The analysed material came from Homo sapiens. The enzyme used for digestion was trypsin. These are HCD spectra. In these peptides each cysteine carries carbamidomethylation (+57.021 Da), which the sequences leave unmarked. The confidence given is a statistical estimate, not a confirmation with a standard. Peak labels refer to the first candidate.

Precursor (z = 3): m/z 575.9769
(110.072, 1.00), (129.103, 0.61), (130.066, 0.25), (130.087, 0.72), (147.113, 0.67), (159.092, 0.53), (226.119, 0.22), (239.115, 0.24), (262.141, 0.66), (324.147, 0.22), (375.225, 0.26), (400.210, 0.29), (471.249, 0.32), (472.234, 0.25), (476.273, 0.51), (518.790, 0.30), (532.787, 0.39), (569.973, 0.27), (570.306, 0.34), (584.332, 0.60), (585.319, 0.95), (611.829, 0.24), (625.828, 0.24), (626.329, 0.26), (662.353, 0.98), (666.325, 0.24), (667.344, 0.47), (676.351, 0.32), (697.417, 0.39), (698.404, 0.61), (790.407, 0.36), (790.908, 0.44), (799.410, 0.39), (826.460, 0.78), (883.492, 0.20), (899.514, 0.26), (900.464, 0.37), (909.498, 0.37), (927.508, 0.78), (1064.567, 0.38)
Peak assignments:
ion	m/z
imm. H	110.072
y1-H2O	129.103
y1-NH3	130.087
y1	147.113
imm. W	159.092
internal TH	239.115
y2	262.141
internal HW	324.147
y3	375.225
y6²⁺	400.210
b3	471.249
y4	476.273
b8²⁺	532.787
precursor-H2O³⁺	569.973
precursor-NH3³⁺	570.306
b4	584.332
b9²⁺	625.828
b9²⁺+i	626.329
y5	662.353
b10-H2O²⁺	667.344
b10²⁺	676.351
b5	697.417
b12²⁺	790.407
b12²⁺+i	790.908
y6	799.410
b6	826.460
a7	899.514
y7	900.464
b7-H2O	909.498
b7	927.508
b8	1064.567
Candidate: RQWLLQ(+0.98)THWTLDK
Posterior probability: 0.65
Also possible: RQ(+0.98)WLLQTHWTLDK - 0.30
Positional isomers that this scan does not fully resolve.
Protein's organism: Homo sapiens
Measured neutral mass: 1724.909 Da